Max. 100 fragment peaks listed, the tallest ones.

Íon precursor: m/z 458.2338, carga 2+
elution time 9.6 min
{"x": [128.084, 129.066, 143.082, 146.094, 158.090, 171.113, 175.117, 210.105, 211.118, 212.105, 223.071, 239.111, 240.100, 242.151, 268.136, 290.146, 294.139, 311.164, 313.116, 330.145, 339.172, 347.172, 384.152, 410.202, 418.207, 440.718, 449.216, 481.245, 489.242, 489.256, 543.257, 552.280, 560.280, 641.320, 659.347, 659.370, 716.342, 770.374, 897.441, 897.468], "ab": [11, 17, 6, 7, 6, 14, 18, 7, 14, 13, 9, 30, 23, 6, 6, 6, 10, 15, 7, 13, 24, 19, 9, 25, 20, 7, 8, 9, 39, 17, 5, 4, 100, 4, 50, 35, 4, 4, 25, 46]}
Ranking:
- QQVAAAGDR (firm)
Calculated monoisotopic mass: 914.4570 Da; Precursor mass error: -4.3 ppm; Bonds covered: 7 of 8; Neutral mass: 914.453 Da
Fragment ions: 129.066: int. AG, 143.082: int. AA, 171.113: int. VA, 175.117: y1, 239.111: b2-18, 240.100: b2-17, 242.151: int. VAA, 290.146: y2, 330.145: y3-17, 347.172: y3, 410.202: b4-17, 418.207: y4, 481.245: b5-17, 489.242: y5, 543.257: y6-17, 552.280: b6-17, 560.280: y6, 659.347: y7, 770.374: y8-17

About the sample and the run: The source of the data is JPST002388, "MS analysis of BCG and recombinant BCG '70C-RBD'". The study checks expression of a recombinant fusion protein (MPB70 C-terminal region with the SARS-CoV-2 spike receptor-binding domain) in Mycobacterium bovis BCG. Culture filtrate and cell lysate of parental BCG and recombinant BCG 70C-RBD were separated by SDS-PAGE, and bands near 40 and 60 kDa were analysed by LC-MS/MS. Proteins were digested with trypsin. MS used: TripleTOF 5600.